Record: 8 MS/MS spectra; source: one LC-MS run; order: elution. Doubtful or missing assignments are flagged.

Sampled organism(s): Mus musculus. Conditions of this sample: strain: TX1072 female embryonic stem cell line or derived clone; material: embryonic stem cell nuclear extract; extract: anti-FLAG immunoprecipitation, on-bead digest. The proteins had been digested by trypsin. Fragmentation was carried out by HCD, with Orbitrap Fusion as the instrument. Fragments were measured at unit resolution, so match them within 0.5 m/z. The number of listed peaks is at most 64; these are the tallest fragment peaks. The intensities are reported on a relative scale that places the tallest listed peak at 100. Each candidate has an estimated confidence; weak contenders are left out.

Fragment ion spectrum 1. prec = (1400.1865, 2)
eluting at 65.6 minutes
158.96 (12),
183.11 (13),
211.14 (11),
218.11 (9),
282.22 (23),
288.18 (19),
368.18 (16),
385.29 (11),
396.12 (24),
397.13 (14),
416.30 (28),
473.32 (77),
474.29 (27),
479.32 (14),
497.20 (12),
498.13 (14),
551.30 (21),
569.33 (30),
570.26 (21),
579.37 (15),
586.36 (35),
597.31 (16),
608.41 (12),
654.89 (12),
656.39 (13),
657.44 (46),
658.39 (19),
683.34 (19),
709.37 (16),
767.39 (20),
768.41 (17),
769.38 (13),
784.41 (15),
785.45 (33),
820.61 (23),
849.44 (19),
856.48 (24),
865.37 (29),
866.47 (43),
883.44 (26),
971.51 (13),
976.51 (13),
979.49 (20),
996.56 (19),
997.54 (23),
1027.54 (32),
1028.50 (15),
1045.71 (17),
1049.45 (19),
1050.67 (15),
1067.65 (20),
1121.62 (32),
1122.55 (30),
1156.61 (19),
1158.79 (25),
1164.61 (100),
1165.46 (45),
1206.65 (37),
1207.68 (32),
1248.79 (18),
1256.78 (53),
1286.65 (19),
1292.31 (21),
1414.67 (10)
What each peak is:
* 218.11 = y2
* 416.30 = y4
* 473.32 = y5
* 586.36 = y6
* 657.44 = y7
* 785.45 = y8
* 856.48 = y9
* 1027.54 = y11
* 1156.61 = y12
* 1414.67 = y14
* 158.96 = b2
* 288.18 = b3
* 385.29 = b4
* 498.13 = b5
* 569.33 = b6
* 683.34 = b7
* 784.41 = b8
* 883.44 = b9
* 996.56 = b10
* 1067.65 = b11
* 551.30 = b6-H2O
* 767.39 = b8-NH3
* 865.37 = b9-H2O
* 979.49 = b10-NH3
* 866.47 = b9-NH3 or y17(2+)
* 474.29 = y5 iso1
* 658.39 = y7 iso1
* 1028.50 = y11 iso1
Top candidate: SAEPLANTVLASETEEEGNAQALGPTAK at M+1 (confidence 80%) / SAEPLANTVLASETEEEGN[+0.9840]AQALGPTAK (confidence 5%)
Taxon: Mus musculus

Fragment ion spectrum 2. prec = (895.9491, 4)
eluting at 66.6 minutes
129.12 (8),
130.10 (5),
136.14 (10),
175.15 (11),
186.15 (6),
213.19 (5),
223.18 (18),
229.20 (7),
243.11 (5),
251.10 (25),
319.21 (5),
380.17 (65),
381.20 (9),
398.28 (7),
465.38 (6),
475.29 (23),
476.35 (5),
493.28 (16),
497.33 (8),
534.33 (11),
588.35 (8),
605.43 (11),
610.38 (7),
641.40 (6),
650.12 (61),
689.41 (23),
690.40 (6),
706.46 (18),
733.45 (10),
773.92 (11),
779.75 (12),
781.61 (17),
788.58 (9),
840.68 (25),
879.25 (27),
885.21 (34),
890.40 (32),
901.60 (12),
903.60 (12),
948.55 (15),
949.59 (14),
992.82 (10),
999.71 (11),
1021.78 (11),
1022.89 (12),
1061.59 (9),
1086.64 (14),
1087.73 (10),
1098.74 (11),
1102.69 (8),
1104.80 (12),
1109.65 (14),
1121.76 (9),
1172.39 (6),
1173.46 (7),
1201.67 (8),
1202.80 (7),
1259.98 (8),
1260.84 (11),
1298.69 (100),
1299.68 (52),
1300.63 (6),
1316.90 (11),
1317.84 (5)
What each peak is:
* 175.15 = y1
* 319.21 = y3
* 534.33 = y5
* 733.45 = y7
* 948.55 = y9
* 1061.59 = y10
* 186.15 = b4(2+)
* 885.21 = b9
* 773.92 = b15(2+)
* 879.25 = b17(2+)
* 1021.78 = b20(2+)
* 1121.76 = b22(2+)
* 1259.98 = b24(2+)
* 840.68 = b24(3+)
* 1316.90 = b25(2+)
* 903.60 = y17-H2O(2+)
* 588.35 = y11(2+) or y6-NH3
* 605.43 = y6 or b12(2+)
* 992.82 = b28(3+) or b19(2+)
* 136.14 = Imm-Y
Top candidate: TPGDSVSQLARPSHLPLPMGPCYNLQSQASQSGR at M+1 (confidence 85%)
Explained intensity: 26%; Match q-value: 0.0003; Taxon: Mus musculus; Order not fixed by the main ion series: T1-D4, S5-L9, A10-L15, P16-L17, P18-G20, P21-C22, Y23-N24, Q26-S27, Q28-A29, S30-Q31, S32-G33

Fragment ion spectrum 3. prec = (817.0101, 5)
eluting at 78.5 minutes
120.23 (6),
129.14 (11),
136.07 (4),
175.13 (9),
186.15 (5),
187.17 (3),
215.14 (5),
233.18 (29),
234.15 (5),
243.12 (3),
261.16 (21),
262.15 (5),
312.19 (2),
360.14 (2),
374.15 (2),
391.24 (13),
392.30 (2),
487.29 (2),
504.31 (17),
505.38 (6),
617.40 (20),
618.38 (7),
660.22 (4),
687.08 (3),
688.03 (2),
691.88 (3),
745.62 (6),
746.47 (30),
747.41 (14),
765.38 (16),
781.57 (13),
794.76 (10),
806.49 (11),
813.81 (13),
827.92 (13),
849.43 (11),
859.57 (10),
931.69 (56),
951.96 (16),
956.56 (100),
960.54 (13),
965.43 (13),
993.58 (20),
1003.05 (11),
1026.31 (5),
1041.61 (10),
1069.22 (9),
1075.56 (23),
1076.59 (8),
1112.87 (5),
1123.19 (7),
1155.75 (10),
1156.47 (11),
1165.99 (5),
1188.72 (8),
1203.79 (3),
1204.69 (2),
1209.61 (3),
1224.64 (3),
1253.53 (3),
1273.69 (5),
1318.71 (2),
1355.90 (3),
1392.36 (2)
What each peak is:
* 175.13 = y1
* 312.19 = y2
* 1318.71 = y12
* 1003.05 = y18(2+)
* 186.15 = b2
* 746.47 = b15(2+)
* 931.69 = b18(2+)
* 391.24 = y3-H2O
Top candidate: QGPSPVSPNALDRTAAWLLTM[+15.9949]NAQLLEDEGLGPDPPHR at M+1 (confidence 55%)

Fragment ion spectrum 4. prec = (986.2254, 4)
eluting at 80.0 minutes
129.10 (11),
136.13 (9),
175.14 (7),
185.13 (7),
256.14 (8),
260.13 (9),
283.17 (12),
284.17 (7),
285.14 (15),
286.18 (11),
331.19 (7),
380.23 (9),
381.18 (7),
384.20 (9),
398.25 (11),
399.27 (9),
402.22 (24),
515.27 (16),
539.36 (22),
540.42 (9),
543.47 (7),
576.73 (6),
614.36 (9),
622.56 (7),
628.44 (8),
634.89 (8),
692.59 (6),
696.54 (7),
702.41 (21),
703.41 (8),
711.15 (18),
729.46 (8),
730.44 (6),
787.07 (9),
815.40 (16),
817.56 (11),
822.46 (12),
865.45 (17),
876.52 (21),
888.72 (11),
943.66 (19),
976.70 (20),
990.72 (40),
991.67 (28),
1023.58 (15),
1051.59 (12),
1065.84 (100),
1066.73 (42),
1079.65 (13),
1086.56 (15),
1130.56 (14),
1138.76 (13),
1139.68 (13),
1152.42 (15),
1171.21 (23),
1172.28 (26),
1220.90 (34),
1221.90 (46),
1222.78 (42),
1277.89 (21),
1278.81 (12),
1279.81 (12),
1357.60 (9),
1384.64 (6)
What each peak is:
* 822.46 = y9
* 1086.56 = y11
* 1357.60 = y14
* 943.66 = y20(2+)
* 1065.84 = y22(2+)
* 1221.90 = y25(2+)
* 815.40 = y25(3+)
* 256.14 = b2
* 729.46 = b6
* 876.52 = b7
* 1023.58 = b8
* 1152.42 = b9
* 576.73 = b9(2+)
* 628.44 = b10(2+)
* 1384.64 = b11
* 136.13 = Imm-Y
Top candidate: VRPVYNFFECENPSEPFGASVTIDGVTYGSGTASSKK at M+1 (confidence 90%)
Explained intensity: 31%; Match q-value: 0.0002; Taxon: Mus musculus; Order not fixed by the main ion series: V1-R2, P3-N6, P13-E15, P16-F17, G18-I23, D24-V26, T27-Y28, G29-K37

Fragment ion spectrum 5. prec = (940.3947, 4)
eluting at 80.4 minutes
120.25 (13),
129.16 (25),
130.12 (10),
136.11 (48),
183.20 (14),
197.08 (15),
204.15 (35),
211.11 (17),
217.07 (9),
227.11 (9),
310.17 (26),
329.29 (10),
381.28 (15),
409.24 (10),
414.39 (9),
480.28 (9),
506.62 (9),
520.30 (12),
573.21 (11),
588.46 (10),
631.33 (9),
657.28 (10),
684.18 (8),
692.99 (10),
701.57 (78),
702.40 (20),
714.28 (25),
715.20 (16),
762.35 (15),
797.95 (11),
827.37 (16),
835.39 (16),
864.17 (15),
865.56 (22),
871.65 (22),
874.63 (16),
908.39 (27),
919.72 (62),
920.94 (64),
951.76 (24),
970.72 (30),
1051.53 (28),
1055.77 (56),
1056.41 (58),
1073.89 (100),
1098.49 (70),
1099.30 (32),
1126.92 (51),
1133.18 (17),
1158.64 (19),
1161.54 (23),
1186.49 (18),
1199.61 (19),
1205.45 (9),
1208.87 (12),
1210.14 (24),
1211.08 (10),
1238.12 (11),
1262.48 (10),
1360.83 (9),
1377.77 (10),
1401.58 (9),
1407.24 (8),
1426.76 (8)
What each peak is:
* 204.15 = y2
* 520.30 = y5
* 657.28 = y6
* 329.29 = y6(2+)
* 714.28 = y7
* 827.37 = y8
* 414.39 = y8(2+)
* 588.46 = y11(2+)
* 1401.58 = y13
* 701.57 = y13(2+)
* 1360.83 = y25(2+)
* 1133.18 = y31(3+)
* 1210.14 = y34(3+)
* 129.16 = y1-H2O
* 908.39 = b9-H2O
* 1186.49 = y22(2+) or y33(3+)
* 120.25 = Imm-F
* 136.11 = Imm-Y
Top candidate: MACGAE[-18.0106]FSM[+15.9949]LMDCKGNLYSFGCPEYGQLGHNSDGK (confidence 25%) / MACGAE[-18.0106]FSMLM[+15.9949]DCKGNLYSFGCPEYGQLGHNSDGK (confidence 5%)

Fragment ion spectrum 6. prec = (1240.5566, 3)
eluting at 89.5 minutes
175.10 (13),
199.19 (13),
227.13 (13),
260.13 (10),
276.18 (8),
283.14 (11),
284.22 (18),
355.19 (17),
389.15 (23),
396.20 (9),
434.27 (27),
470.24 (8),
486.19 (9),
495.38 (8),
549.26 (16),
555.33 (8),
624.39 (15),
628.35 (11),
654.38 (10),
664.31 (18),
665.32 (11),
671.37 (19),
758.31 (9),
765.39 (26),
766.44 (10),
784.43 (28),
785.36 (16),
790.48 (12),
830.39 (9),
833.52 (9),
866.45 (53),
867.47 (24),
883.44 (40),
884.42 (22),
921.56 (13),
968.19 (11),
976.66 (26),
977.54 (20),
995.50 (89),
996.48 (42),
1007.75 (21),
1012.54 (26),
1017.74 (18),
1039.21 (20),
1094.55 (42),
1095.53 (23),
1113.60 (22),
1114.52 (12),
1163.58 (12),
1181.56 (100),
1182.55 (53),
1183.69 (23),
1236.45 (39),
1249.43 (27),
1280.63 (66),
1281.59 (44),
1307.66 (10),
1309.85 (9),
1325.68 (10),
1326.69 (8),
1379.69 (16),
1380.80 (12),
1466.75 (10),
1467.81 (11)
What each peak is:
* 175.10 = y1
* 276.18 = y2
* 434.27 = y4
* 549.26 = y5
* 664.31 = y6
* 765.39 = y7
* 866.45 = y8
* 995.50 = y9
* 1094.55 = y10
* 1181.56 = y11
* 1280.63 = y12
* 1379.69 = y13
* 1466.75 = y14
* 1467.81 = y27(2+)
* 260.13 = b2
* 389.15 = b3
* 486.19 = b4
* 671.37 = b6
* 784.43 = b7
* 883.44 = b8
* 1012.54 = b9
* 1113.60 = b10
* 1017.74 = b18(2+)
* 1163.58 = y11-H2O
* 654.38 = b6-NH3
* 785.36 = b7 iso1
* 867.47 = y8 iso1
* 884.42 = b8 iso1
* 996.48 = y9 iso1
* 1114.52 = b10 iso1
* 1182.55 = y11 iso1
* 1281.59 = y12 iso1
* 1380.80 = y13 iso1
Top candidate: MQEPGQIVETYTEEDPEGAM[+15.9949]SVVSVETTDDGTTR at M+2 (confidence 90%)
Explained intensity: 67%; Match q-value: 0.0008; Order not fixed by the main ion series: M1-Q2, G5-Q6, Y11-G18, A19-M20, G31-T32

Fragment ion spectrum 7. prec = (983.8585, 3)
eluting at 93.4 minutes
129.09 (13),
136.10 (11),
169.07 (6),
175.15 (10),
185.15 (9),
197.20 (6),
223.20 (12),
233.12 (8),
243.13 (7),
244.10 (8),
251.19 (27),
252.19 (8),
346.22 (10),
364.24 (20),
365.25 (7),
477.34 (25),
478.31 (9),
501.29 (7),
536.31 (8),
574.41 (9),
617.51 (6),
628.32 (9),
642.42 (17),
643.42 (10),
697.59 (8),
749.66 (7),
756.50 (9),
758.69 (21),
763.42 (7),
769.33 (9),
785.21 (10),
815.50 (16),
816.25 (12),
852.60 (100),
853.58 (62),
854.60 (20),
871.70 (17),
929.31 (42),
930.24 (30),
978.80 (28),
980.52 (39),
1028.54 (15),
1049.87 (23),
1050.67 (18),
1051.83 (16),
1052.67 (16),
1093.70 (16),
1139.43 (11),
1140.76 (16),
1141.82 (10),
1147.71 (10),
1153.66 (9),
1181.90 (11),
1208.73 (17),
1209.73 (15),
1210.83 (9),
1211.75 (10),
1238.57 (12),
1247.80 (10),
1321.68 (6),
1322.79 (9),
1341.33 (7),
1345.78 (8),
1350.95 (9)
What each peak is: none made
Top candidate: unassigned

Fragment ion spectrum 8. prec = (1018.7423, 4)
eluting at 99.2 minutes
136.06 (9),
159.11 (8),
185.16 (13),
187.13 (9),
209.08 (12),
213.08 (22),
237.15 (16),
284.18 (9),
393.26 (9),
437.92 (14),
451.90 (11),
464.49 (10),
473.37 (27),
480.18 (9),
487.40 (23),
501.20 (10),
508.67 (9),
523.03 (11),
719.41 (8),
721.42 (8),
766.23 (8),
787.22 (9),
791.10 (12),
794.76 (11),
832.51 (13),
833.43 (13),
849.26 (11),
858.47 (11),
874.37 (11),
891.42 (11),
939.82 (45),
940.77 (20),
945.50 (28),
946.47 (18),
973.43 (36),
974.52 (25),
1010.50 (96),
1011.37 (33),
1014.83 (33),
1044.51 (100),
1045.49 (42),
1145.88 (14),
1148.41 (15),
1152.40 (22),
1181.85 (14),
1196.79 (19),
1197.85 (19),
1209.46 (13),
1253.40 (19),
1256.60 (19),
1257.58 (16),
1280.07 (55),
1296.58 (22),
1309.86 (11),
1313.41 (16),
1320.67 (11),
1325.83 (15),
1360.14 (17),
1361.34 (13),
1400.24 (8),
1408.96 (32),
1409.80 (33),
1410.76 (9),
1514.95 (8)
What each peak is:
* 393.26 = y3
* 721.42 = y19(3+)
* 1196.79 = y21(2+)
* 1253.40 = y22(2+)
* 1309.86 = y23(2+)
* 1360.14 = y24(2+)
* 1408.96 = y25(2+)
* 939.82 = y25(3+)
* 1514.95 = y27(2+)
* 1010.50 = y27(3+)
* 187.13 = b2
* 451.90 = b8(2+)
* 973.43 = b9
* 1044.51 = b10
* 523.03 = b10(2+)
* 1256.60 = b12
* 284.18 = b3-H2O
* 159.11 = a2
* 945.50 = a9
* 974.52 = b9 iso1
* 1045.49 = b10 iso1
* 1257.58 = b12 iso1
Top candidate: VSDGREEEAAPDPTLLCQSSM[+15.9949]QAVMLIHQQLCLS[-18.0106]FAR (confidence 10%) / VSDGREEEAAPDPTLLCQS[-18.0106]SMQAVM[+15.9949]LIHQQLCLSFAR (confidence 10%) / VSDGREEEAAPDPTLLCQS[-18.0106]SM[+15.9949]QAVMLIHQQLCLSFAR (confidence 5%) / VSDGREEEAAPDPTLLCQSS[-18.0106]M[+15.9949]QAVMLIHQQLCLSFAR (confidence 5%)